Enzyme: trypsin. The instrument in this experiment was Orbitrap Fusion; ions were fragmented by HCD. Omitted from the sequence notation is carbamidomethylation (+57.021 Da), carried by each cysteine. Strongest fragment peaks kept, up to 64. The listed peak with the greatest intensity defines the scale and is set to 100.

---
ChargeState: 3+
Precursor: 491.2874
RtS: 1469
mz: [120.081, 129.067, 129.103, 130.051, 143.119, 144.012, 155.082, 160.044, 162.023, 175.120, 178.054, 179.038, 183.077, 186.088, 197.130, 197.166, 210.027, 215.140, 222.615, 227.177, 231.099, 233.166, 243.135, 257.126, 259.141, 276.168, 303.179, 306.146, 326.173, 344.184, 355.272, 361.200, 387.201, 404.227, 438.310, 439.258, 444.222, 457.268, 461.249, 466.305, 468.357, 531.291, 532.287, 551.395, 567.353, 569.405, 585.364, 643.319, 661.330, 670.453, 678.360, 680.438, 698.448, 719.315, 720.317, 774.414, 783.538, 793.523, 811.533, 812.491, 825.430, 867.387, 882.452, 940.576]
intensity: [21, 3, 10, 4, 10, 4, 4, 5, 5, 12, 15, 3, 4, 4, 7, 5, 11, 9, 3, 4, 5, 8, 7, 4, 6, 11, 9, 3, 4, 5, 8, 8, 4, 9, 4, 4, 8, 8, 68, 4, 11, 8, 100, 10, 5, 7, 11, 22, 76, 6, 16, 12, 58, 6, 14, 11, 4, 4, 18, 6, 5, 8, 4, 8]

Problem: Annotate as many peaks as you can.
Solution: y1 +R = 175.120 | y2 +T = 276.168 | y3 +Q = 404.227 | y4 +G = 461.249 | y5 +A = 532.287 | y6 +E = 661.330 | y7 +I = 774.414 | b3 +KLL = 355.272 | b4 +L = 468.357 | b5 +T = 569.405 | b6 +E = 698.448 | b7 +I = 811.533 | b8 +E = 940.576 | y2-NH3 = 259.141 | y3-NH3 = 387.201 | y4-NH3 = 444.222 | y4-NH3++ = 222.615 | y6-H2O = 643.319 | b5-H2O = 551.395 | b6-H2O = 680.438 | b7-H2O = 793.523 | a6 = 670.453 | a7 = 783.538 | int(AG) = 129.067 | int(GQ) = 186.088 | int(LT-H2O) = 197.130 | int(LT) = 215.140 | int(LL) = 227.177 | int(TE) = 231.099 | int(EI) = 243.135 | int(AGQ) = 257.126 | int(LTE-H2O) = 326.173 | int(LTE) = 344.184 | int(LLTE) = 457.268

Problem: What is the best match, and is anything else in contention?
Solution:
1. KLLLTEIEAGQTR	high, 99%

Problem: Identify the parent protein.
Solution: 30S ribosomal protein S1 (KsCSTR_06280, A0A6G7GLB9, Kuenenia stuttgartiensis), residues 210 to 222.

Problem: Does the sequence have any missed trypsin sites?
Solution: The count is 1, after K1.

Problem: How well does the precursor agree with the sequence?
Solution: The mass error is -0.2 ppm, as the calculated m/z is 491.2875.

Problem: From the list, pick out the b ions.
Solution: b3, b4, b5, b6, b7 and b8.